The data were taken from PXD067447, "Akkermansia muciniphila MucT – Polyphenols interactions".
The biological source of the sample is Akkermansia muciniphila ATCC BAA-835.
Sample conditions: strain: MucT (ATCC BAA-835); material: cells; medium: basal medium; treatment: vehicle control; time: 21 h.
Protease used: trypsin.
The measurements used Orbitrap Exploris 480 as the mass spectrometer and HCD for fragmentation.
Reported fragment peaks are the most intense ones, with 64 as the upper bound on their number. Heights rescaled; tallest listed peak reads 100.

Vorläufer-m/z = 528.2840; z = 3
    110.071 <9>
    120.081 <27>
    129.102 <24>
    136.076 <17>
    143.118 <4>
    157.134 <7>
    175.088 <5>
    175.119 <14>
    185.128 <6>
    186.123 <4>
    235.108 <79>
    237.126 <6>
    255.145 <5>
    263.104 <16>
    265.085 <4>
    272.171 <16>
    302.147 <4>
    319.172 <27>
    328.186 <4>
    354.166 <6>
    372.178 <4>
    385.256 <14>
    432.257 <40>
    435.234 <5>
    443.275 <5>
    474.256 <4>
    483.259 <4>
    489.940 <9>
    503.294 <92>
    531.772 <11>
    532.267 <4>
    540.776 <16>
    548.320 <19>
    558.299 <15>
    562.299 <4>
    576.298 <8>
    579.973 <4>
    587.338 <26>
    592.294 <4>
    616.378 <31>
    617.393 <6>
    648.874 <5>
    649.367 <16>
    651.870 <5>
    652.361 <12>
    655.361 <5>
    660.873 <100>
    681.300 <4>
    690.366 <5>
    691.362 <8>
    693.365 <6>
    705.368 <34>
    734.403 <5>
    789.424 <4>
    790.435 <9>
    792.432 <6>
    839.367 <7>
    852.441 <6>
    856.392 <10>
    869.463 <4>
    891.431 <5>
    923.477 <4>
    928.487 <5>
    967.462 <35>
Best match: DFFDRTGKIAIGSR - 99%
Modifications: none; Formula: C70H111N21O21; Precursor mass error: +2.4 ppm; Share of listed intensity explained: 65%; Organism: Akkermansia muciniphila
What each peak is:
    110.071 <9> (n/a)
    120.081 <27> (imm. F)
    129.102 <24> (n/a)
    136.076 <17> (n/a)
    143.118 <4> (n/a)
    157.134 <7> (int IA-28)
    175.088 <5> (n/a)
    175.119 <14> (y1)
    185.128 <6> (int IA)
    186.123 <4> (int GK)
    235.108 <79> (a2)
    237.126 <6> (n/a)
    255.145 <5> (n/a)
    263.104 <16> (b2)
    265.085 <4> (n/a)
    272.171 <16> (n/a)
    302.147 <4> (y3-17)
    319.172 <27> (y3)
    328.186 <4> (n/a)
    354.166 <6> (n/a)
    372.178 <4> (n/a)
    385.256 <14> (n/a)
    432.257 <40> (y4)
    435.234 <5> (n/a)
    443.275 <5> (int RTGK)
    474.256 <4> (n/a)
    483.259 <4> (n/a)
    489.940 <9> (y13^3+)
    503.294 <92> (y5)
    531.772 <11> (b9-18^2+)
    532.267 <4> (b9-17^2+)
    540.776 <16> (b9^2+)
    548.320 <19> (n/a)
    558.299 <15> (n/a)
    562.299 <4> (n/a)
    576.298 <8> (b10^2+)
    579.973 <4> (n/a)
    587.338 <26> (y11^2+)
    592.294 <4> (n/a)
    616.378 <31> (y6)
    617.393 <6> (n/a)
    648.874 <5> (n/a)
    649.367 <16> (n/a)
    651.870 <5> (y12-18^2+)
    652.361 <12> (y12-17^2+)
    655.361 <5> (n/a)
    660.873 <100> (y12^2+)
    681.300 <4> (b5)
    690.366 <5> (n/a)
    691.362 <8> (n/a)
    693.365 <6> (n/a)
    705.368 <34> (n/a)
    734.403 <5> (y13^2+)
    789.424 <4> (n/a)
    790.435 <9> (n/a)
    792.432 <6> (n/a)
    839.367 <7> (b7)
    852.441 <6> (n/a)
    856.392 <10> (n/a)
    869.463 <4> (n/a)
    891.431 <5> (n/a)
    923.477 <4> (n/a)
    928.487 <5> (n/a)
    967.462 <35> (b8)